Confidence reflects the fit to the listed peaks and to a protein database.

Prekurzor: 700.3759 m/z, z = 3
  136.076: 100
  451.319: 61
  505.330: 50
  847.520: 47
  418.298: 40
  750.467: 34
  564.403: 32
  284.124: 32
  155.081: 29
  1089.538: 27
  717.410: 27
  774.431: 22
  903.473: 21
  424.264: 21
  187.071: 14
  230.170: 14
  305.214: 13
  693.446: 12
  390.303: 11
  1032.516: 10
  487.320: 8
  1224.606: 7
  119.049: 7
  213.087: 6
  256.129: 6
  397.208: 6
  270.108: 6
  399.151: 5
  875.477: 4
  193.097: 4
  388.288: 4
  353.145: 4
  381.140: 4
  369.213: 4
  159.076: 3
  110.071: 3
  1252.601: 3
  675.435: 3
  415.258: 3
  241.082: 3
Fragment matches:
y1 +K[TMTpro]: 451.319
y2 +L: 564.403
y3 +E: 693.446
y4 +G: 750.467
y5 +P: 847.520
y5++: 424.264
b1 +[TMTpro]-I: 418.298
b2 +S: 505.330
b4 +PD: 717.410
b5 +G: 774.431
b6 +E: 903.473
b7 +E: 1032.516
b8 +G: 1089.538
b9 +Y: 1252.601
y3-H2O: 675.435
y5-H2O++: 415.258
b2-H2O: 487.320
a1: 390.303
a6: 875.477
a9: 1224.606
int. PG: 155.081
int. GE-CO: 159.076
int. GE: 187.071
int. PD: 213.087
int. PDG: 270.108
int. PGE: 284.124
int. PGEL: 397.208
int. PDGE: 399.151
imm. Y: 136.076
whole tag: 305.214
Sequences that fit:
#1 [TMTpro]-ISPDGEEGYPGELK[TMTpro] | secure, 99%
Modifications: a TMTpro tag on the N-terminus and a TMTpro tag on K14
Monoisotopic mass: 2098.1079 Da
Error: -1.0 ppm
Backbone bonds with an ion: 12 of 13
Source protein: Galactose mutarotase (GALM, Q96C23)
Location: 132-145
Species: Homo sapiens
Measured neutral mass: 2098.106 Da

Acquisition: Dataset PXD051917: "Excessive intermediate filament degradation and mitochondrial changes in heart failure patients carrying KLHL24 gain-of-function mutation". Organism: Homo sapiens. Protease used: trypsin. Measured on Orbitrap Exploris 480 (HCD).